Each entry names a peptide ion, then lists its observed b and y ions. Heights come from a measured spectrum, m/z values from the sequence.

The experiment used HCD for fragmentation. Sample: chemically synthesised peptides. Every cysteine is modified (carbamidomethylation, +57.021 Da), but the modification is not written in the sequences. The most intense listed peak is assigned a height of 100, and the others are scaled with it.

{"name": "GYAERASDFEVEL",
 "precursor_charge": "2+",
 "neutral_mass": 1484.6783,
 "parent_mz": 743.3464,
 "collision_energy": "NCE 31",
 "m_z": [132.10, 221.09, 261.14, 292.13, 360.21, 425.69, 499.22, 563.74, 577.27, 613.28, 648.31, 735.34, 850.37, 997.44, 1126.48, 1194.56, 1225.55, 1265.60, 1354.59],
 "intensity": [11, 6, 12, 3, 5, 1, 5, 13, 6, 3, 3, 6, 26, 19, 100, 1, 36, 1, 7],
 "assignment": ["y1", "b2", "y2", "b3", "y3", "b8++", "b9++", "b10++", "b5", "b11++", "b6", "b7", "b8", "b9", "b10", "y10", "b11", "y11", "b12"]}

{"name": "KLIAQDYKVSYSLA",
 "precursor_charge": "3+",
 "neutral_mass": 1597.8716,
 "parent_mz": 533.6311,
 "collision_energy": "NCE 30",
 "m_z": [203.14, 242.19, 277.69, 290.17, 335.20, 355.27, 384.22, 416.73, 426.31, 453.23, 480.78, 530.31, 554.37, 573.83, 655.36, 669.39, 698.88, 755.42, 767.43, 832.46, 960.55, 1059.62, 1146.65],
 "intensity": [100, 26, 4, 5, 2, 81, 2, 4, 49, 2, 5, 25, 46, 48, 32, 56, 62, 16, 2, 64, 19, 15, 15],
 "assignment": ["y2", "b2", "b5++", "y3", "b6++", "b3", "y7++", "b7++", "b4", "y4", "b8++", "b9++", "b5", "b10++", "b11++", "b6", "b12++", "b13++", "y7", "b7", "b8", "b9", "b10"]}

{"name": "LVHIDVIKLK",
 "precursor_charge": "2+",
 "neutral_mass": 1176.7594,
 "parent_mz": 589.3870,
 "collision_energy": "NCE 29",
 "m_z": [147.11, 213.16, 260.20, 350.22, 388.29, 463.30, 483.31, 501.38, 516.33, 532.84, 578.33, 600.44, 677.40, 715.47, 790.48, 828.56, 918.58, 965.61],
 "intensity": [10, 4, 9, 25, 4, 5, 100, 3, 3, 10, 7, 4, 7, 17, 8, 21, 3, 13],
 "assignment": ["y1", "b2", "y2", "b3", "y3", "b4", "y8++", "y4", "b9++", "y9++", "b5", "y5", "b6", "y6", "b7", "y7", "b8", "y8"]}

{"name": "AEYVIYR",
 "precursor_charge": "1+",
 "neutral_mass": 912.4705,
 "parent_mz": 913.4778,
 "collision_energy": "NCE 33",
 "m_z": [175.12, 201.09, 338.18, 364.15, 451.27, 463.22, 550.33, 576.30, 713.40, 739.37],
 "intensity": [44, 17, 12, 100, 4, 72, 4, 14, 49, 4],
 "assignment": ["y1", "b2", "y2", "b3", "y3", "b4", "y4", "b5", "y5", "b6"]}